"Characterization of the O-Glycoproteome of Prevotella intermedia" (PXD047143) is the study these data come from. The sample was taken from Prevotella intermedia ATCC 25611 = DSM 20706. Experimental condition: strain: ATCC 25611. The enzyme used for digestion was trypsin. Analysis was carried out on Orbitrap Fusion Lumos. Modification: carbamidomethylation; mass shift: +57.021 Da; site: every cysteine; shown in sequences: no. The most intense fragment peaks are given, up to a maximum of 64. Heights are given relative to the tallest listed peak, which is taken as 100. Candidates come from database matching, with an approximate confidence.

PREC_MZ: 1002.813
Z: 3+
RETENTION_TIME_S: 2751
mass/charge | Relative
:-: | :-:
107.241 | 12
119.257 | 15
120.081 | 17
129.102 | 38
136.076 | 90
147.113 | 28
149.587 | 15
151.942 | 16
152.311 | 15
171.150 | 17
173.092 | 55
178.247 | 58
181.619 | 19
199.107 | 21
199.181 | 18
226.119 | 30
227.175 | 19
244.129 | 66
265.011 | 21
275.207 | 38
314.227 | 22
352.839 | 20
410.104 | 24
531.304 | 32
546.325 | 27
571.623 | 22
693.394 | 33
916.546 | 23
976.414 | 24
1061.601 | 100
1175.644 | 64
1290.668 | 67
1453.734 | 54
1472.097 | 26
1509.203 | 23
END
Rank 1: TAAMGNASVAAEGM[Oxidation]YLYNNPSALFGVDKK
Confidence in the match: 0.65
Competing matches: TAAM[Oxidation]GNASVAAEGMYLYNNPSALFGVDKK (confidence 0.25)
Too few site-determining ions to place the modification firmly.
Observed mass: 3005.417 Da
Assigned peaks (first sequence): 120.081 (imm(F)); 129.102 (y1-H2O); 136.076 (imm(Y)); 147.113 (y1); 173.092 (b2); 226.119 (b3-H2O); 244.129 (b3); 275.207 (y2); 531.304 (y10++); 546.325 (y5); 693.394 (y6); 1061.601 (y10); 1175.644 (y11)